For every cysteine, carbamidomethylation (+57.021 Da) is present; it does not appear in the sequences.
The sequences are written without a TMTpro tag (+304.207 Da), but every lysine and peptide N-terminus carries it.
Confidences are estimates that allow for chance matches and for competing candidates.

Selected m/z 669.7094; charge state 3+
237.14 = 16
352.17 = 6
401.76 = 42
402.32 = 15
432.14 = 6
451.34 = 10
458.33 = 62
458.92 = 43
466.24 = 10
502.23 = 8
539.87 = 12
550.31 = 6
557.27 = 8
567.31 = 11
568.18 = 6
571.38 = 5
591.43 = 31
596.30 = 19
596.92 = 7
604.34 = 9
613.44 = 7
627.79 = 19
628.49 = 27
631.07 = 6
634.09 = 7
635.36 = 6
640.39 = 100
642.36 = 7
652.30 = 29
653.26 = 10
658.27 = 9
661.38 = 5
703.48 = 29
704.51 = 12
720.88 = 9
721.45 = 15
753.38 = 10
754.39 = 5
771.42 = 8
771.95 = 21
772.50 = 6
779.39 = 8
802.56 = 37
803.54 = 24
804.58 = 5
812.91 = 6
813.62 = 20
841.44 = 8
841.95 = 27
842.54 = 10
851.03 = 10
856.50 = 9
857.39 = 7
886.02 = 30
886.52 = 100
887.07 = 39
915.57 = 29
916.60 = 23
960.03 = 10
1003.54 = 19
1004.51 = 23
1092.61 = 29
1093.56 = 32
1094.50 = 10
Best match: ADLVVLPELWTTGAFA (0.90)
Modifications: only the fixed ones
Molecular formula: C89[13C]7H148N18[15N]2O26
Calculated mass: 2006.1049 Da
Error: +0.7 ppm
Matched intensity: 35%
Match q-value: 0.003
Protein match: N-formylglutamate deformylase (KY5_4140, A0A291QC61)
Residues: 36-51
Precursor neutral mass: 2006.106 Da
Cleavage: one end was not made by the enzyme
Annotated peaks: 237.14 y2 | 401.76 b5^2 | 458.33 b6^2 | 466.24 y5 | 567.31 y6 | 571.38 b8^2 | 604.34 b3 | 627.79 b9^2 | 703.48 b4 | 704.51 b4 iso1 | 720.88 b10^2 | 753.38 y7 | 754.39 y7 iso1 | 771.42 b11^2 | 802.56 b5 | 803.54 b5 iso1 | 812.91 b12-H2O^2 | 886.02 b14^2 | 915.57 b6 | 960.03 b15^2 | 1092.61 y10

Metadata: Sample origin: Streptomyces formicae. Experimental condition: material: whole-cell biomass; medium: SFM agar; time: 5 days growth. Proteolytic enzyme: trypsin. Spectra from Orbitrap Eclipse, fragmentation method CID. Fragment tolerance: 0.5 m/z.